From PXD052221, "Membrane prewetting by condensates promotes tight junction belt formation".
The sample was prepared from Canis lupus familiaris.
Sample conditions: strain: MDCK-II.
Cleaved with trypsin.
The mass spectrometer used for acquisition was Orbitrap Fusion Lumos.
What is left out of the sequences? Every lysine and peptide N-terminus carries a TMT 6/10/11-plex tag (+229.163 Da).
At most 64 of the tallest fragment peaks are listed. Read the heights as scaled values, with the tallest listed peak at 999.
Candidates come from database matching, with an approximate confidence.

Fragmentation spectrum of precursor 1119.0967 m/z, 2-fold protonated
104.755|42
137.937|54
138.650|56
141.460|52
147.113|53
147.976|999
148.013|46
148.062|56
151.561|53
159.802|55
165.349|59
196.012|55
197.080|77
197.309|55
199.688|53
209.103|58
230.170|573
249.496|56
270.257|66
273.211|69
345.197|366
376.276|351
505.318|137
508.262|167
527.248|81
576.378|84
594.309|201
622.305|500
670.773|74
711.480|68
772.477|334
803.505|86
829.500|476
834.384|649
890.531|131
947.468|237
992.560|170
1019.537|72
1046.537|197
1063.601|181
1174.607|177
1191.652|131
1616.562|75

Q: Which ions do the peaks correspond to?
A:
mz,ion
376.28,y1 +K
505.32,y2 +E
772.48,y5 +PGL
829.50,y6 +G
992.56,y7 +Y
1063.60,y8 +A
1191.65,y9 +Q
345.20,b1 +D
508.26,b2 +Y
622.31,b3 +N
834.38,b5 +PD
947.47,b6 +L
1046.54,b7 +V
594.31,a3
230.17,cleaved tag

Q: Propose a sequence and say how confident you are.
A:
- DYNPDLVQAYGPGLEK (99%)

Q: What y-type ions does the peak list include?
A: y1, y2, y5, y6, y7, y8 and y9.

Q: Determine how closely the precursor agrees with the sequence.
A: The calculated m/z equals 1119.0963; accordingly, the error equals +0.3 ppm.

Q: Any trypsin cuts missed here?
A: No missed sites.

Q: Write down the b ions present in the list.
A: b1, b2, b3, b5, b6 and b7.